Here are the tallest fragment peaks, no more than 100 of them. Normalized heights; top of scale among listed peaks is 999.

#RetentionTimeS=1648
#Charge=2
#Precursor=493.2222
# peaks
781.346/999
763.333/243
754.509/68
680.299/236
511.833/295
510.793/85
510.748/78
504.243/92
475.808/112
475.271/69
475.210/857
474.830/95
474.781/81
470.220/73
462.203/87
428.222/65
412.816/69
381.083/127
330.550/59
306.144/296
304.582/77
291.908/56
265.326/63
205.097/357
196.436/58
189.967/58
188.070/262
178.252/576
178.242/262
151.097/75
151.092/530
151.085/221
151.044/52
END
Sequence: SEHQPTTW
Estimated probability: 90%
Molecular formula: C43H60N12O15; Intensity explained: 33%; Backbone bonds with an ion: 3 of 7; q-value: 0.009; Residues whose order the peaks leave open: S1-Q4, P5-T6
Assignments: 205.097 y1, 306.144 y2, 504.243 y4, 680.299 b6, 763.333 b7-H2O, 781.346 b7

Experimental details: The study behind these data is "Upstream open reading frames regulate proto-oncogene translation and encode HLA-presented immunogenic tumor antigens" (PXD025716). Sampled organism(s): Homo sapiens. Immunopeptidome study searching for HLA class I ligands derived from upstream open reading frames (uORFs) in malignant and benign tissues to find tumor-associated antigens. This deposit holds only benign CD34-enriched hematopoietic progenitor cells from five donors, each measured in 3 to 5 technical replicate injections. Sample details: material: CD34-enriched hematopoietic progenitor cells from mobilized blood; clinical group: benign (no hematological malignancy); extract: HLA class I peptides (W6/32 immunoaffinity); method: nano-LC-MS/MS, Orbitrap Fusion Lumos, CID, positive. Which protease was used? None; the peptides were measured undigested. Fragmented using CID.